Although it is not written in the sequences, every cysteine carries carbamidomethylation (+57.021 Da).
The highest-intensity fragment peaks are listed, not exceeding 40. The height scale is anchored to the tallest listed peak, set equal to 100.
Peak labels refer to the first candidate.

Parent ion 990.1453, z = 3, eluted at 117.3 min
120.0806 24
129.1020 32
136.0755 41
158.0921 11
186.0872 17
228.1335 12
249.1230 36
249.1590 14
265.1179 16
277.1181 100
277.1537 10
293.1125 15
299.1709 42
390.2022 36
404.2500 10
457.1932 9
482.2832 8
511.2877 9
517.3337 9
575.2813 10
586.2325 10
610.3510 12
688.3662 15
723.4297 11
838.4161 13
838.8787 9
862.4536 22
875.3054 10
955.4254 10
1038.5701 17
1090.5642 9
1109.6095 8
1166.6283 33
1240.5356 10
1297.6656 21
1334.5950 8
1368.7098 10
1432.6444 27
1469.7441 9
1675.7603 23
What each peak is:
ion	m/z
y4	482.28
y6 +LQ	723.43
y9 +SLD	1038.57
y10 +A	1109.61
y11 +G	1166.63
y12 +M	1297.67
y13 +A	1368.71
y14 +T	1469.74
b5	511.29
b6 +V	610.35
y1-17	158.09
b12-18	1240.54
int. LQG	299.17
Ranked matches:
1) VPQSVVDDEDSSLQTAMGASLDLQGLHR - very likely
Modifications: none
Calculated mass: 2967.4244 Da
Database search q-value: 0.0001
Protein: ATP-dependent RNA helicase DDX54 (Ddx54, Q8K4L0)
Precursor neutral mass: 2967.414 Da
Order taken from the database: V1-V5, D7-Q14, S20-D22, L23-Q24, G25-R28
Likely also present: FEIINAIYEPTEEECEWKPDEEDEVSEELKEK, charge 4, m/z 989.94; its peaks: b2 277.12, b3 390.20, y3 404.25, y4 517.33, b6 688.37, y7 862.45, y9 1090.56, y14 1675.76

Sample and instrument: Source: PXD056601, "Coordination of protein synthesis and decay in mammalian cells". The sample was sourced from Mus musculus. The protease here was trypsin. Measured on Orbitrap Exploris 480 (HCD).